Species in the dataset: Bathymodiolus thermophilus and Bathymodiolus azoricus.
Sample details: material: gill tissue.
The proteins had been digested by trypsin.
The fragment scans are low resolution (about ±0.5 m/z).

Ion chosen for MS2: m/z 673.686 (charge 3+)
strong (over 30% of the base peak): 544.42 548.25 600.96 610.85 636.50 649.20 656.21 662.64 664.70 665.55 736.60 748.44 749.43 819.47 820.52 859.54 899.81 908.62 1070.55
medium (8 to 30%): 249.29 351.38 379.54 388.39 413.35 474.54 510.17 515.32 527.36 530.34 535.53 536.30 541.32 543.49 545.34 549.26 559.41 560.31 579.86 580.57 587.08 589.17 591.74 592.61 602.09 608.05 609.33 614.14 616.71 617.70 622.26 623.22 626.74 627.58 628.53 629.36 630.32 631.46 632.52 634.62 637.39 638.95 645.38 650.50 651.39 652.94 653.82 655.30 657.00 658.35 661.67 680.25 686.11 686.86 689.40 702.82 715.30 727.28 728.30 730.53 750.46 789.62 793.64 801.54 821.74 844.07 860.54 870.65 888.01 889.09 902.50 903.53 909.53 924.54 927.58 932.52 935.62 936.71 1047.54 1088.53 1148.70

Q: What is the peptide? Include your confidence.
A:
1. GNKM[Oxidation]DLDIALLAVTNTEGK [0.99]

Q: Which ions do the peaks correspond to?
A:
544.42,b10²⁺
548.25,y5
549.26,y5 M+1
600.96,b11²⁺
636.50,b12²⁺
649.20,y6
658.35,b6-NH3
686.11,b13²⁺
736.60,b14²⁺
748.44,y7
749.43,y7 M+1
793.64,b15²⁺
819.47,y8
820.52,y8 M+1
844.07,b16²⁺
903.53,b8
908.62,b17²⁺
924.54,y17²⁺
932.52,y9

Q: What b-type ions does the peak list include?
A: b8, b10, b11, b12, b13, b14, b15, b16 and b17.

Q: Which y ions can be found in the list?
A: y5, y6, y7, y8, y9 and y17.